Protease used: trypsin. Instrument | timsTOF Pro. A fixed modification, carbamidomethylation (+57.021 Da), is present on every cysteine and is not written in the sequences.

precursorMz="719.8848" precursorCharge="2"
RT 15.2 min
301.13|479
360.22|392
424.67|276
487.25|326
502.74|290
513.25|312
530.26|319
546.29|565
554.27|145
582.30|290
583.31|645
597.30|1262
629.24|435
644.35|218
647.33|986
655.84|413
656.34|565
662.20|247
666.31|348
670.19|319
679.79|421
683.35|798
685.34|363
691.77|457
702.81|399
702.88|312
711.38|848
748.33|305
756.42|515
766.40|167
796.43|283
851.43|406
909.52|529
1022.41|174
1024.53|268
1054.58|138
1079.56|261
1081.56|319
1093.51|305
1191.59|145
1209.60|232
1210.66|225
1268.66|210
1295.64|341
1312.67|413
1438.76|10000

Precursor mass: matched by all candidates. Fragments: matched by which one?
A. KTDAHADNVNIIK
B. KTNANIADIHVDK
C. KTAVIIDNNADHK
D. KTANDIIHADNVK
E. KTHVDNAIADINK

D
Matching the b and y ions to the spectrum gives 1 for A, 2 for B, 1 for C, 10 for D and 2 for E.

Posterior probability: 99%
What each peak is:
m/z 546.29: y_5
m/z 683.35: y_6
m/z 796.43: y_7
m/z 909.52: y_8
m/z 1024.53: y_9
m/z 655.84: y_12++
m/z 530.26: b_5
m/z 756.42: b_7
m/z 1079.56: b_10
m/z 597.30: b_11++
m/z 666.31: y_6-NH3
m/z 647.33: y_12-NH3++
m/z 711.38: precursor-NH3++
m/z 1438.76: precursor